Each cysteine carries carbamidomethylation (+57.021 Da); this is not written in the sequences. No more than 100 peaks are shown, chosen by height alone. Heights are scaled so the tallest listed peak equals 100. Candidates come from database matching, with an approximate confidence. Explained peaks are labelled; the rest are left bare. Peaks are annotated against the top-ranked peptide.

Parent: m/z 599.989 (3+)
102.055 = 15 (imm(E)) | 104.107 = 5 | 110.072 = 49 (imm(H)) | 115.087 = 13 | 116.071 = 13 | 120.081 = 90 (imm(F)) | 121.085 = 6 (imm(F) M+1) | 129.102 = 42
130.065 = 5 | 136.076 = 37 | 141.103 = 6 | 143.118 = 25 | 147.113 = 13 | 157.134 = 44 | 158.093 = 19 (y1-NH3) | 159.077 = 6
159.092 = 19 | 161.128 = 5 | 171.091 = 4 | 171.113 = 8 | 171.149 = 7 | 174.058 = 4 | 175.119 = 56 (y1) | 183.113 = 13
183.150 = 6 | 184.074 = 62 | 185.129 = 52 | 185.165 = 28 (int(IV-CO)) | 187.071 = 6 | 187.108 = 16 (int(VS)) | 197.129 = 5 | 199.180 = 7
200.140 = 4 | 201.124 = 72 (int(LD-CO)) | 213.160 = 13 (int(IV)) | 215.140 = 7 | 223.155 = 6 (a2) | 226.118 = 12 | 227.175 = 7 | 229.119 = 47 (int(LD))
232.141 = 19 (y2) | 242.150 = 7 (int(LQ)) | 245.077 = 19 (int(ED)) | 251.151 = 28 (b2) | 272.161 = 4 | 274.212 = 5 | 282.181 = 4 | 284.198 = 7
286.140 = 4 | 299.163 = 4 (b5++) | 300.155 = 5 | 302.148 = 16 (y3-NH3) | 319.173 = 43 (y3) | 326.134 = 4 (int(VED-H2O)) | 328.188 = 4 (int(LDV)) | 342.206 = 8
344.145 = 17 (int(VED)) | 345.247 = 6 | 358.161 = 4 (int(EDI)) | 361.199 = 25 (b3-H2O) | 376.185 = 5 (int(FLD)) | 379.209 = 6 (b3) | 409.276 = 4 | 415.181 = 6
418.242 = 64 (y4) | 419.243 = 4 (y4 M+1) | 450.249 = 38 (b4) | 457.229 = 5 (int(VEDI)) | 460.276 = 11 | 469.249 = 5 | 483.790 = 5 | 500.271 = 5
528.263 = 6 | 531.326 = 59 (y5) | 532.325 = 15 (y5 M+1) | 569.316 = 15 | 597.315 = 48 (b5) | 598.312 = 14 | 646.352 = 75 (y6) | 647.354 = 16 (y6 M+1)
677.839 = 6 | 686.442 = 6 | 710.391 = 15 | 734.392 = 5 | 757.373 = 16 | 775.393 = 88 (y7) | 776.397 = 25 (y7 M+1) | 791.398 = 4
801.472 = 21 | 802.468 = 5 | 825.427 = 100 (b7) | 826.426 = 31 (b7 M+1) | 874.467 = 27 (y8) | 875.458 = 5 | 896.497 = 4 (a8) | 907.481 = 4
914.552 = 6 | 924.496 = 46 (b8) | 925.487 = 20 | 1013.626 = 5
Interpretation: HLQAFLDVVEDIVSGR
Match probability: 99%
Alternative assignments: none close
PTMs: none | Calculated mass: 1796.9421 Da | Explained intensity: 65% | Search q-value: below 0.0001 | Source protein: Uncharacterized protein (NCU02002, Q7SFM9) | Residues: 1018-1033 | Species: Neurospora crassa | Measured neutral mass: 1796.945 Da | Residues whose order the peaks leave open: H1-L2, L6-D7

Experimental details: The material is from Neurospora crassa. The sample: strain: FGSC 2489; genotype: wild type; medium: Vogel's salts, pre-grown on 2% sucrose; treatment: D-galacturonic acid + L-rhamnose; dose: 1 mM each; time: 2 minute. Protease: trypsin. The instrument used was Q Exactive.